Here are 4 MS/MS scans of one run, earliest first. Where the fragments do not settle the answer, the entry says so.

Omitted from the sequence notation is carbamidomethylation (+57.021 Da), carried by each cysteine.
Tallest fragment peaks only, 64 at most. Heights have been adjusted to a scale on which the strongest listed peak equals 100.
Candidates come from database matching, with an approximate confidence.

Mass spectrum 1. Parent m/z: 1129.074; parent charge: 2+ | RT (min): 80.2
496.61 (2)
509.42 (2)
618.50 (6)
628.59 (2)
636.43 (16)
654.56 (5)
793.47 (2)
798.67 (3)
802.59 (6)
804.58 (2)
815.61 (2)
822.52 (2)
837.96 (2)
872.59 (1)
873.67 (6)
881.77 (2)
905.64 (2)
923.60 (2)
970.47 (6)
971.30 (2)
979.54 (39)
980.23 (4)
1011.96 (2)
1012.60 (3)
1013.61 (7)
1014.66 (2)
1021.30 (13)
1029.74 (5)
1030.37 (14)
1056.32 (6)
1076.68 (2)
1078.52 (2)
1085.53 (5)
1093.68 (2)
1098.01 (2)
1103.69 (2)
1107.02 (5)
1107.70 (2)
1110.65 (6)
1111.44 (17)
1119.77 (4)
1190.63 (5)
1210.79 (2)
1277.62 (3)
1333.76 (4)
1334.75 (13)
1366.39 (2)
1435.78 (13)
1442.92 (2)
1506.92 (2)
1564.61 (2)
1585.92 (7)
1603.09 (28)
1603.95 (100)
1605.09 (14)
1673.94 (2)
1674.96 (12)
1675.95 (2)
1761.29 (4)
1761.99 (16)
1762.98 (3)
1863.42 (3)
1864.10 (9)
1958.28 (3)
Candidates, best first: unidentified

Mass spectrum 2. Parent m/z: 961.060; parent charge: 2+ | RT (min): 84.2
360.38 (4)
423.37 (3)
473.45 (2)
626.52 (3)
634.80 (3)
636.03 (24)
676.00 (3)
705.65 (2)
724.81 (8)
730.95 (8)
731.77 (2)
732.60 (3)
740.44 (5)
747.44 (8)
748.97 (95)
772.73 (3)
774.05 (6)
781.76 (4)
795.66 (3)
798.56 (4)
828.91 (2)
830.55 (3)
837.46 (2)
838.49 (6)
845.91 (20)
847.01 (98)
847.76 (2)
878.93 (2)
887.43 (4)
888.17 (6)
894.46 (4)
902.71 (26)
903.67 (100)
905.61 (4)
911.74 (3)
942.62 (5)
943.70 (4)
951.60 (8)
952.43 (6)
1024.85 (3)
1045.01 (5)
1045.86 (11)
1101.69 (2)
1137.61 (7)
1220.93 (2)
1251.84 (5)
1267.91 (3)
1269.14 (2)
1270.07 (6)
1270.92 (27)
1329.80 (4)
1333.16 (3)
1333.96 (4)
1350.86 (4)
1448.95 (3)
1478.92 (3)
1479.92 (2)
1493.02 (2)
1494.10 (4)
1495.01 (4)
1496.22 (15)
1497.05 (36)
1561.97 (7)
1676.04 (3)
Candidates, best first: no peptide assigned

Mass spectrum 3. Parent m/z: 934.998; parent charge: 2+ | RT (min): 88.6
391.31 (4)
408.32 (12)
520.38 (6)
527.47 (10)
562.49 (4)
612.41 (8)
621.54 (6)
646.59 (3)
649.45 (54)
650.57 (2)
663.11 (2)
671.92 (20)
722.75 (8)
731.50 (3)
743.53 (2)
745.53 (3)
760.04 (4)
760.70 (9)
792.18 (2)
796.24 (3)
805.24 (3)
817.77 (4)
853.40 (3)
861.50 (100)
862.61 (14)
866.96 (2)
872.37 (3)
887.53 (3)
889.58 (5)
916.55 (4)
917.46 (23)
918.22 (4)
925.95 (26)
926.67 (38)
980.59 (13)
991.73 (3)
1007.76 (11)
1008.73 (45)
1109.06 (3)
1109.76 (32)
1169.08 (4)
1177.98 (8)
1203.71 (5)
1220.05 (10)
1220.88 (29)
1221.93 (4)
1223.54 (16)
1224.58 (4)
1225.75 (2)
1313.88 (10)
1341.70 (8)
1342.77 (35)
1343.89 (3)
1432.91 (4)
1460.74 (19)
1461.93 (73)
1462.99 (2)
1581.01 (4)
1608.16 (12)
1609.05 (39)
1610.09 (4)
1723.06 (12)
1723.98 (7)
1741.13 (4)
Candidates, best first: not identified

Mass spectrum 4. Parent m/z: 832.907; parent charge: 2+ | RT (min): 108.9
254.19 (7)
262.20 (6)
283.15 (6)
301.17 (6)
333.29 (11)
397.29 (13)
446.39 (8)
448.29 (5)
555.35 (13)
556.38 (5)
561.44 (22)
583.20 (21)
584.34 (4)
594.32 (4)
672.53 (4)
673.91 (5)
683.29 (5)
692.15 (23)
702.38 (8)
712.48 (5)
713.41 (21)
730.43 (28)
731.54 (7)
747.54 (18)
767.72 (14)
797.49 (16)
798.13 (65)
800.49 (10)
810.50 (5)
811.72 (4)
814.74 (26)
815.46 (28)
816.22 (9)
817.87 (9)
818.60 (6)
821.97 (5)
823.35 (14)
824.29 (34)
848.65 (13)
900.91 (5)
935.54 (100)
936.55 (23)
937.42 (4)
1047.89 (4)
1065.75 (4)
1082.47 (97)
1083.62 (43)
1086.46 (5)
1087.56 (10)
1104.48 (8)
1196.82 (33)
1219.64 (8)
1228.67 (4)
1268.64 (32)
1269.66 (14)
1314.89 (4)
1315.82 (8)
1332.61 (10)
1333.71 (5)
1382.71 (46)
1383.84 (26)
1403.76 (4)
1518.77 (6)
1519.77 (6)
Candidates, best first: none found

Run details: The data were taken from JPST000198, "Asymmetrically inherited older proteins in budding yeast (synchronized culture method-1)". Sample species: Saccharomyces cerevisiae. Conditions of this sample: material: mother cells; treatment: alpha-factor synchronization; time: one cell cycle after G1 release; fraction: fraction 4. The proteins underwent trypsin digestion. Note that the instrument was LTQ Orbitrap. Fragment tolerance: 0.5 m/z.